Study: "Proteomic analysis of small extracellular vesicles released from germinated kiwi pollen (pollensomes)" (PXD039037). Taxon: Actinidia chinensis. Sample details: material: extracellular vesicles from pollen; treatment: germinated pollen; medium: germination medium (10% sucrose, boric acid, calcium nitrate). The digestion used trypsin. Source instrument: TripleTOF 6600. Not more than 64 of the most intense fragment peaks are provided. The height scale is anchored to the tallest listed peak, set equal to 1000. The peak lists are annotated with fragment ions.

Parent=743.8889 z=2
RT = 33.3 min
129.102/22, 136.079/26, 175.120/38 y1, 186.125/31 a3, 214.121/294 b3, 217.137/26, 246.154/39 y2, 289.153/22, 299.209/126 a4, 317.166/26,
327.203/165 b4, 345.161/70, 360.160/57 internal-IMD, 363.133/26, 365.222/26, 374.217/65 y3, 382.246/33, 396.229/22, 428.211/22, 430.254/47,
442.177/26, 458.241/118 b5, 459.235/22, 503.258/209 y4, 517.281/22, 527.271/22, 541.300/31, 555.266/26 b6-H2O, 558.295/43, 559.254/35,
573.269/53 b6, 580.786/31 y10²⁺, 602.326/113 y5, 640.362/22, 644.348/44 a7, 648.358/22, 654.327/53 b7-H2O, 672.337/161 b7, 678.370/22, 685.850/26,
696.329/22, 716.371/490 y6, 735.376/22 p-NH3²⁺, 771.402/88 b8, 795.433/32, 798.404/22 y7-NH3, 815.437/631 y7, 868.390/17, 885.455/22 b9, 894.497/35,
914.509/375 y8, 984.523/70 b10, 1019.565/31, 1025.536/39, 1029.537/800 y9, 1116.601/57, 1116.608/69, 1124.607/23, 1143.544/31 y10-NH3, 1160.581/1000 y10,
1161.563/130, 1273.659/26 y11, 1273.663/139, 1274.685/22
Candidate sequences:
- GGVIMDVVNVEQAR | 0.99
Modified residues: none
Share of listed intensity explained: 80%
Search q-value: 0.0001
Organism: Actinidia chinensis